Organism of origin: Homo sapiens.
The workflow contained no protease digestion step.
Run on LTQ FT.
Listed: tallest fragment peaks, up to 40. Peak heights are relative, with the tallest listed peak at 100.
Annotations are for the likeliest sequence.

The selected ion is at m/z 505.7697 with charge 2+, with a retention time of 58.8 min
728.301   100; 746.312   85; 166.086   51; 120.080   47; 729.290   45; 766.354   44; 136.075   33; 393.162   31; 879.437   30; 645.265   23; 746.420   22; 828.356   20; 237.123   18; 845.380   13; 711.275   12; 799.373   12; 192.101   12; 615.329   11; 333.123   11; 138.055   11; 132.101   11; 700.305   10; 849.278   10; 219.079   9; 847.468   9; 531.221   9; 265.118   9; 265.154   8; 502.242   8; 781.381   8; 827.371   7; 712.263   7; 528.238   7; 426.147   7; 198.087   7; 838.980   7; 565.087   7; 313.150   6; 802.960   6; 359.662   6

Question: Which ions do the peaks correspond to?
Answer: 132.101 = y1 +L, 746.420 = y7, 847.468 = y8 +T, 265.118 = b2 +YT, 766.354 = b7, 879.437 = b8 +I, 237.123 = a2, 136.075 = immonium Y

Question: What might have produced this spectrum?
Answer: YTNGKCVIL
Certainty: confident, 99%
Other possibilities: none
Likely co-fragmented peptide: AM(ox)NPTNTVF (2+), giving 166.086 = y1, 219.079 = b2, 265.154 = y2, 333.123 = b3, 531.221 = b5, 645.265 = b6, 746.312 = b7, 845.380 = b8